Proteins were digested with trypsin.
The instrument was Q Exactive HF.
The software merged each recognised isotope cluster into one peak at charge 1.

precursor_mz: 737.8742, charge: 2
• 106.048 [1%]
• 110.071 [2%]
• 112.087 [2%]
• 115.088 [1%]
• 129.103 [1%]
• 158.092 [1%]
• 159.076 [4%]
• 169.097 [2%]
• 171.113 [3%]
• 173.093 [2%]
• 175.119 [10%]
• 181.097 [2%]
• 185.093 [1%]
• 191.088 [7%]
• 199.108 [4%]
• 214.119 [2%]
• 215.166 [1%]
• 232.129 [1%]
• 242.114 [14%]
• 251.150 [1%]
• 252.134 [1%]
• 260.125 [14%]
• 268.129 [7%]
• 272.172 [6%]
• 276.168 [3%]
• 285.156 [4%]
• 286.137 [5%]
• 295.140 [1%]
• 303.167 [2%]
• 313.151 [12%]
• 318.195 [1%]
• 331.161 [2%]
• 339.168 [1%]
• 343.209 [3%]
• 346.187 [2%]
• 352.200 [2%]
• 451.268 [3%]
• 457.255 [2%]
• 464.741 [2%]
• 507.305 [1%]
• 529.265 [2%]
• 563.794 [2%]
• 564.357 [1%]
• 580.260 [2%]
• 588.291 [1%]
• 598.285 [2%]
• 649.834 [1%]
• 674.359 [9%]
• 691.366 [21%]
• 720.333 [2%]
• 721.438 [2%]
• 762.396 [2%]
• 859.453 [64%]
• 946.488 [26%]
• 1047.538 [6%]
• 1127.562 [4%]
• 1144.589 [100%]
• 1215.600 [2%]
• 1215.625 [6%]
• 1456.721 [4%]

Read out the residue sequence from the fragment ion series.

Precursor m/z 737.8742 at 2+ works out to 1473.734 Da neutral mass.

y-ion ladder, read starting at the C-terminus, from H2O plus a proton (19.018):
y1 175.119: +156.101 = R
y2 272.172: +97.053 = P
y3 343.209: +71.037 = A
y4 457.255: +114.046 = N
y6 691.366: +234.111 = a gap, perhaps A + Y, or F + S, or H + P
y7 762.396: +71.030 = A
y8 859.453: +97.057 = P
y9 946.488: +87.035 = S
y10 1047.538: +101.050 = T
y11 1144.589: +97.051 = P
y12 1215.625: +71.036 = A
From the last y ion to the whole peptide (MH+): 259.12 = a gap, perhaps C(+57.02) + V, or K + M, or M + Q

Series: b; read from: N-terminus; start: a proton (1.007):
b2 159.076: +158.069 = a gap, perhaps A + S, or G + T
b3 260.125: +101.049 = T
b4 331.161: +71.036 = A
b6 529.265: +198.104 = a gap, perhaps P + T

That gives (158.069 Da)TAPTSPA(234.111 Da)NAPR; these steps do not settle the rest.

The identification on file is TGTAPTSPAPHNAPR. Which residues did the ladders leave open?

- TG: calculated 158.069, observed 158.069
- PH: calculated 234.112, observed 234.111
The whole peptide comes to 1473.732 Da, against 1473.734 measured.

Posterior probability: 0.99
Peak annotations: y1 = 175.12; y2 = 272.17; y3 = 343.21; y4 = 457.26; y6 = 691.37; y7 = 762.40; y8 = 859.45; y9 = 946.49; y10 = 1047.54; y11 = 1144.59; y12 = 1215.63; b2 = 159.08; b3 = 260.13; b4 = 331.16; b6 = 529.27; y1-NH3 = 158.09; y9-H2O 2+ = 464.74; y11-NH3 = 1127.56; y11-H2O 2+ = 563.79; y13-H2O 2+ = 649.83; b3-H2O = 242.11; b4-H2O = 313.15; b7-H2O = 598.29; a3 = 232.13; a4 = 303.17; internal-AP = 169.10; internal-PT-CO = 171.11; internal-TA = 173.09; internal-PT-H2O = 181.10; internal-SP = 185.09; internal-PT = 199.11; internal-PAPHNA = 588.29; imm H = 110.07; imm R-NH3 = 112.09